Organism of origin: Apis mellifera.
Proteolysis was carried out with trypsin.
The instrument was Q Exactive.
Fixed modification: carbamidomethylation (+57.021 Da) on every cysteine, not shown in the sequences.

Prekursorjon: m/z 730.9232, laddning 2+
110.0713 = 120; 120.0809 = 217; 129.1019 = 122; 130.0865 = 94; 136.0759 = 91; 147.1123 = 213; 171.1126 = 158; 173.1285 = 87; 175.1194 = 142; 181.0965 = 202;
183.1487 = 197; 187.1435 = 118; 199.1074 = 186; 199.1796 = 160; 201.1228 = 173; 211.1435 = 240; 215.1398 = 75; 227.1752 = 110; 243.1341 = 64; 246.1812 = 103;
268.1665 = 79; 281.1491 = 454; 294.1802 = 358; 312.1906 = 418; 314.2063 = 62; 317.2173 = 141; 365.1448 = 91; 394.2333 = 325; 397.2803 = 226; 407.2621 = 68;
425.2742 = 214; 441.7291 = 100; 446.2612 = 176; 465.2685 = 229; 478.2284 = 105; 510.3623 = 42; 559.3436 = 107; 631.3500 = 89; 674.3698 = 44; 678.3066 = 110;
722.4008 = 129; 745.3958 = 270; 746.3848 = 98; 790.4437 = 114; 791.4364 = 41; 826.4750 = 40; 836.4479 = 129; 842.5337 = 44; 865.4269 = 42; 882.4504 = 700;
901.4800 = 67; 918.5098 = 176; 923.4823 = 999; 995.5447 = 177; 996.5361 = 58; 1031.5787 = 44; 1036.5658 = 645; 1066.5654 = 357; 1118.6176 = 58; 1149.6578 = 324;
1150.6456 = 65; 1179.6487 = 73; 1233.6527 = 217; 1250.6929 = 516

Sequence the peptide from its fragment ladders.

Neutral precursor mass: 1459.832 Da, from m/z 730.9232 at charge 2+.

y ladder (C-terminus first), start = water + proton (19.018):
y1 147.1123: +128.0945 = K
y2 246.1812: +99.0689 = V
y3 317.2173: +71.0361 = A
y4 446.2612: +129.0439 = E
y5 559.3436: +113.0824 = L/I
y6 722.4008: +163.0572 = Y
y7 836.4479: +114.0471 = N
y8 923.4823: +87.0344 = S
y9 1036.5658: +113.0835 = L/I
y10 1149.6578: +113.0920 = L/I
y11 1250.6929: +101.0351 = T
The last y ion falls 210.15 short of MH+, which corresponds to a gap that fits L/I + P (order open)

The b series is read from the N-terminus and starts from a proton (1.007):
b2 211.1435: +210.1362 = a gap that fits L/I + P (order open)
b3 312.1906: +101.0471 = T
b4 425.2742: +113.0836 = L/I

These singly charged ions give only part of the sequence: <gap 210.1362>TLLSNYLEAVK. Mass does not tell L from I, so L stands for either.

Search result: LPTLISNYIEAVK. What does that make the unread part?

The gap of 210.1362 is LP, calculated 210.137.
Calculated mass 1459.829 Da; observed 1459.832 Da.

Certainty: almost certain
Assigned peaks: 147.1123 y1, 246.1812 y2, 317.2173 y3, 446.2612 y4, 559.3436 y5, 722.4008 y6, 836.4479 y7, 923.4823 y8, 1036.5658 y9, 1149.6578 y10, 1250.6929 y11, 674.3698 y12 2+, 211.1435 b2, 312.1906 b3, 425.2742 b4, 129.1019 y1-H2O, 130.0865 y1-NH3, 294.1802 b3-H2O, 407.2621 b4-H2O, 183.1487 a2, 397.2803 a4, 171.1126 AV internal, 173.1285 IS-CO internal, 181.0965 PT-H2O internal, 187.1435 TL-CO internal, 199.1074 PT internal, 199.1796 LI-CO internal, 201.1228 IS internal, 215.1398 TL internal, 227.1752 LI internal, 243.1341 IE internal, 314.2063 LIS internal, 365.1448 SNY internal, 478.2284 ISNY internal, 136.0759 imm. Y